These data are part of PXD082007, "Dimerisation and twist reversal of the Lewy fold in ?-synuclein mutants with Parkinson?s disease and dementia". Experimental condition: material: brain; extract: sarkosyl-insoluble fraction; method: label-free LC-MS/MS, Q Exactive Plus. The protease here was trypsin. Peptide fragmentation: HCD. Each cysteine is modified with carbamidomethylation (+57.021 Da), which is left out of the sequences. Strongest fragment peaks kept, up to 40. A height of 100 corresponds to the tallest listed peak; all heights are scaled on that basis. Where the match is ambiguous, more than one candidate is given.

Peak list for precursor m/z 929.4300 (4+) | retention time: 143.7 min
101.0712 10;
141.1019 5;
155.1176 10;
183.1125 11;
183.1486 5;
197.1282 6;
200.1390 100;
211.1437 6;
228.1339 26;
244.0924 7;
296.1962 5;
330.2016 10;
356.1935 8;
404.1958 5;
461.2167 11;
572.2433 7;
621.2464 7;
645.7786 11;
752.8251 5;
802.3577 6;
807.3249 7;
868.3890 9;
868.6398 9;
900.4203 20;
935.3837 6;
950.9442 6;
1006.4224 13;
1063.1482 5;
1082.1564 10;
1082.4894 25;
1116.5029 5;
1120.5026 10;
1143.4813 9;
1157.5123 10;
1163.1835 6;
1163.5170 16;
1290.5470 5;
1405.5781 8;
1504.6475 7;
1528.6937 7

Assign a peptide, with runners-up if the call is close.
NIQDGPDFQDRVVNSETPVVVDFHAQWCGPCK (confidence 0.99)

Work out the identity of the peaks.
Imm-Q	101.07
int. PV	197.13
a(2)	200.14
b(2)	228.13
int. QD	244.09
int. PVV	296.20
b(3)	356.19
y(3)	404.20
y(4)	461.22
y(9)++	572.24
y(5)	621.25
y(10)++	645.78
y(12)++	752.83
y(13)++	802.36
y(6)	807.32
y(15)++	900.42
y(7)	935.38
y(16)++	950.94
y(8)	1006.42
y(29)+++	1120.50
y(9)	1143.48
y(10)	1290.55
y(11)	1405.58
y(12)	1504.65

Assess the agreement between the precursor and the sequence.
The calculated m/z comes out at 929.4321, for an error of -2.2 ppm.

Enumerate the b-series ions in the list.
b2 and b3.

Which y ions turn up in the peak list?
y3, y4, y5, y6, y7, y8, y9, y10, y11, y12, y13, y15, y16 and y29.